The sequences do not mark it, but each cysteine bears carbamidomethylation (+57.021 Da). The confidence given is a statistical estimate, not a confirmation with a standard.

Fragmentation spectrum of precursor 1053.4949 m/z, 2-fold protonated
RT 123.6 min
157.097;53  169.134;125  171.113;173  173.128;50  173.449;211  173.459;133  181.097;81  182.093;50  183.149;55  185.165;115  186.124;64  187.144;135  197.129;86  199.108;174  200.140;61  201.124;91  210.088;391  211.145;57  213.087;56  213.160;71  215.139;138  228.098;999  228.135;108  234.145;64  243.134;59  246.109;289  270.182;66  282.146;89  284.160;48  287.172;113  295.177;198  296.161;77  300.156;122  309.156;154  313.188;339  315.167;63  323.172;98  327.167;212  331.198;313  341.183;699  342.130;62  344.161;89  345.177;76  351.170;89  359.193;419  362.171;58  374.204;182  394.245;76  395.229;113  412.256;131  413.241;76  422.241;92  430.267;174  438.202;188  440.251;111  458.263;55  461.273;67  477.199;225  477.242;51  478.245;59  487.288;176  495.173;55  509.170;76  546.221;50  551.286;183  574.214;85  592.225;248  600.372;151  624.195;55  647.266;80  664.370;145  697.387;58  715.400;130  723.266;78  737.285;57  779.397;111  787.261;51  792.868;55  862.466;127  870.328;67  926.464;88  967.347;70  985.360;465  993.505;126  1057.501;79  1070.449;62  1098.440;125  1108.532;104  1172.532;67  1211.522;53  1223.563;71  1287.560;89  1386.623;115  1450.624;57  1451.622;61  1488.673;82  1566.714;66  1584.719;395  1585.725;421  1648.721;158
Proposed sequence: GSTIVPTYDDMFDILSGM(ox)K (99%)
PTMs: oxidation on M18
Elemental formula: C92H144N20O32S2
Calculated mass: 2104.9697 Da
Intensity explained: 54%
Protein match: LUD domain-containing protein (HMPREF0397_1652, D5REL7)
Taxon: Fusobacterium nucleatum
Observed mass: 2104.975 Da
Order not shown by the fragments: G1-T3, P6-T7, G17-K19
Labelled peaks:
mz,ion
228.098,b3-H2O
246.109,b3
287.172,y3-CH4SO
331.198,a4
341.183,b4-H2O
344.161,internal PTY-H2O
351.170,y3
359.193,b4
362.171,internal PTY
374.204,y4-CH4SO
430.267,a5
438.202,y4
440.251,b5-H2O
458.263,b5
477.199,internal PTYD
487.288,y5-CH4SO
495.173,internal TYDD
509.170,internal DDMF
551.286,y5
592.225,internal PTYDD
600.372,y6-CH4SO
664.370,y6
715.400,y7-CH4SO
723.266,internal PTYDDM
779.397,y7
862.466,y8-CH4SO
926.464,y8
993.505,y9-CH4SO
1057.501,y9
1108.532,y10-CH4SO
1172.532,y10
1223.563,y11-CH4SO
1287.560,y11
1386.623,y12-CH4SO
1450.624,y12
1451.622,y12 isotope
1584.719,y14-CH4SO
1585.725,y14-CH4SO isotope
1648.721,y14

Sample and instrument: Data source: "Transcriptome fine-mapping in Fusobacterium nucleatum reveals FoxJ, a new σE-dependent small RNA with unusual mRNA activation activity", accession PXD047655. Organism(s): Fusobacterium nucleatum subsp. nucleatum ATCC 23726. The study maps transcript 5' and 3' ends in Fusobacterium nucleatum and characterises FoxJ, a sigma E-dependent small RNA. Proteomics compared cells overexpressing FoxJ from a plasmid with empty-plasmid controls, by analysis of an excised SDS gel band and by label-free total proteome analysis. Conditions of this sample: strain: ATCC 23726; material: cells; genome: NZ_CP028109.1. Digestion protease: trypsin. Measured on Orbitrap Fusion (HCD).